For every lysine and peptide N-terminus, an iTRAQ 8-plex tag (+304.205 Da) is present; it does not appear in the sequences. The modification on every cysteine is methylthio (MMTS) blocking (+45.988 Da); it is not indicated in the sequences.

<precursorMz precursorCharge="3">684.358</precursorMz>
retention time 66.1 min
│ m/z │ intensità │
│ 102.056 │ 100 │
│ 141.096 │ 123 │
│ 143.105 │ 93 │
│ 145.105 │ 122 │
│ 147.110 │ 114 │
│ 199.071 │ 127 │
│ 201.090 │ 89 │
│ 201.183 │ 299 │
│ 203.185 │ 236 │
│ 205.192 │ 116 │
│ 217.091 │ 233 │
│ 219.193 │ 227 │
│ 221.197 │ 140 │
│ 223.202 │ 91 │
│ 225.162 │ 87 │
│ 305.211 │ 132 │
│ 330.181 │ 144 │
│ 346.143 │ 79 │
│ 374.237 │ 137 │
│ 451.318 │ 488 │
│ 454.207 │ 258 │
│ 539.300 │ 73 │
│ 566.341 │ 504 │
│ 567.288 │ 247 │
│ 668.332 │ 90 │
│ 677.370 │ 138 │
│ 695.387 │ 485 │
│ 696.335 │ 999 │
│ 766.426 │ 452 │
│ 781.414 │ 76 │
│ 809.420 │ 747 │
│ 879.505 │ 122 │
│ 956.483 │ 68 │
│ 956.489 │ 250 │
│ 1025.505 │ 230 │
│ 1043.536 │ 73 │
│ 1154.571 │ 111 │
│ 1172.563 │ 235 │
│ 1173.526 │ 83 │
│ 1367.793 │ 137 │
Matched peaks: 102.056 E immonium, 305.211 intact tag, 451.318 y1, 454.207 b1, 539.300 a2, 566.341 y2, 567.288 b2, 668.332 a3, 677.370 y3-18, 695.387 y3, 696.335 b3, 766.426 y4, 809.420 b4, 879.505 y5, 956.489 b5, 1025.505 b6-18, 1172.563 b7
Ranked matches:
1. CLELFSELAEDK	firm
Chemical formula: C76[13C]14H147N19[15N]2O28S2
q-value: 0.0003
Protein match: Heat shock protein HSP 90-beta (HSP90AB1, P08238)
Neutral mass: 2050.052 Da
Stretches of unproven order: S6-E7

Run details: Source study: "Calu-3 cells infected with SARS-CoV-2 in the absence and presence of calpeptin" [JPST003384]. Biological source: Homo sapiens. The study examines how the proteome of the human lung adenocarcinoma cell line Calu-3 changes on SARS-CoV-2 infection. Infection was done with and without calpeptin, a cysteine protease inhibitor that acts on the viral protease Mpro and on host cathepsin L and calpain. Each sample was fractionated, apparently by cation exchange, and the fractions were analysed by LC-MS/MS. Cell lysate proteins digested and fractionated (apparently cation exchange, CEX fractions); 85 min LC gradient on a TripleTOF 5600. The sample: strain: Calu-3; material: cells. Digestion enzyme: trypsin. The mass spectrometer used for acquisition was TripleTOF 5600.